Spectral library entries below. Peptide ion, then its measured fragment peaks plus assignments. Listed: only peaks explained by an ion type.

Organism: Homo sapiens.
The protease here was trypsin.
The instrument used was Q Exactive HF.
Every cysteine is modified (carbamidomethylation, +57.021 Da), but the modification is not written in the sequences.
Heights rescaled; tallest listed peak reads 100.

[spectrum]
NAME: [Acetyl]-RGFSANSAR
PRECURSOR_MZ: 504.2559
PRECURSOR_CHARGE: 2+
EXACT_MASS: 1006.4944
112.087 / 21 immonium R-NH3
120.081 / 34 immonium F
158.093 / 40 y1-NH3
159.077 / 5 internal SA
175.120 / 100 y1
199.120 / 17 b1
229.130 / 12 y2-NH3
239.115 / 5 b2-NH3
246.159 / 8 y2
316.164 / 7 y3-NH3
333.188 / 9 y3
372.677 / 16 b7-H2O++
381.684 / 6 b7++
403.214 / 5 b3
430.208 / 8 y4-NH3
447.233 / 17 y4
472.234 / 5 b4-H2O
490.244 / 7 b4
495.252 / 40 precursor-H2O++
495.746 / 87 precursor-NH3++
518.274 / 25 y5
561.280 / 15 b5
588.280 / 5 y6-NH3
605.303 / 63 y6
675.324 / 29 b6
734.364 / 15 y7-H2O
744.344 / 10 b7-H2O
745.335 / 7 b7-NH3
752.371 / 31 y7
762.355 / 30 b7
791.376 / 8 y8-H2O
792.375 / 20 y8-NH3
805.398 / 44 a8
809.394 / 73 y8
816.365 / 7 b8-NH3
833.394 / 31 b8
Conf.: 0.90